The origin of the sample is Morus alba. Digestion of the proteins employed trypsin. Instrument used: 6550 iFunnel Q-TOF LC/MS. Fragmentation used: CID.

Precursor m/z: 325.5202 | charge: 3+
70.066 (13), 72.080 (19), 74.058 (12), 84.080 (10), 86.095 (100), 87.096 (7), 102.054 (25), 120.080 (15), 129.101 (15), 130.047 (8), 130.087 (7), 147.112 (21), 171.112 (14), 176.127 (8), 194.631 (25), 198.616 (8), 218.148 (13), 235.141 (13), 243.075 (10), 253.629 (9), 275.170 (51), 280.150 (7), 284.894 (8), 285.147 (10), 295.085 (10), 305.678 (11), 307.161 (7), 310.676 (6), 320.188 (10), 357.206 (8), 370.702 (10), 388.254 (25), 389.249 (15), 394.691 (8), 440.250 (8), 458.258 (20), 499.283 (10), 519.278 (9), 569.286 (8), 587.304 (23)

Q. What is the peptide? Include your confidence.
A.
  KVETELGAK, 0.90

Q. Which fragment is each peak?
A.
72.080 → V immonium
84.080 → K-NH3 immonium
86.095 → L/I immonium
102.054 → E immonium
129.101 → y1-H2O
130.087 → y1-NH3
147.112 → y1
171.112 → internal-LG
194.631 → y4++
218.148 → y2
275.170 → y3
285.147 → b5-H2O++
357.206 → b3
388.254 → y4
440.250 → b4-H2O
458.258 → b4
499.283 → y5-H2O
569.286 → b5-H2O
587.304 → b5

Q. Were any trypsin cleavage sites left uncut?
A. 1 altogether: after K1.

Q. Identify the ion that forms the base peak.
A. The identity of the m/z 86.095 peak is L/I immonium: the immonium ion of leucine or isoleucine.

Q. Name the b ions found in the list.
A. b3, b4 and b5.

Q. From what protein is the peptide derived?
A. Succinate dehydrogenase subunit 5 (L484_003374, W9QQ76, Morus notabilis), residues 197 to 205.